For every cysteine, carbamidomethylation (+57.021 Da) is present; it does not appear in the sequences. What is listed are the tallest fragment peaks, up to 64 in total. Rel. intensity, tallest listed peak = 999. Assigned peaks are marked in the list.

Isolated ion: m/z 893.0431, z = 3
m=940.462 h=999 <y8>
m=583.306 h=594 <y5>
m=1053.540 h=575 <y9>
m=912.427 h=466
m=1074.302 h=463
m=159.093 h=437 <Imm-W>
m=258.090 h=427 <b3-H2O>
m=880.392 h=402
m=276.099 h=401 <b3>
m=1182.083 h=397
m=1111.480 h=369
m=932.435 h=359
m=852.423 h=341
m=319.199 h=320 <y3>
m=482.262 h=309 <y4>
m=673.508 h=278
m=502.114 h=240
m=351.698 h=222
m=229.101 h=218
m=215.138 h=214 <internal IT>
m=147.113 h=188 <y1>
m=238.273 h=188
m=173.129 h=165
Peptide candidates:
- GSMIECEDNWNCQLEDITYTAK | fairly high, 90%
Formula: C111H169N29O42S3; Precursor error: -2.5 ppm; Bond coverage: 7 of 21; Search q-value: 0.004; Precursor neutral mass: 2676.107 Da; Residues whose order the peaks leave open: G1-M3, I4-Q13, E15-I17, T20-A21

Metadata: The biological material was derived from Arabidopsis thaliana. The proteins had been digested by trypsin.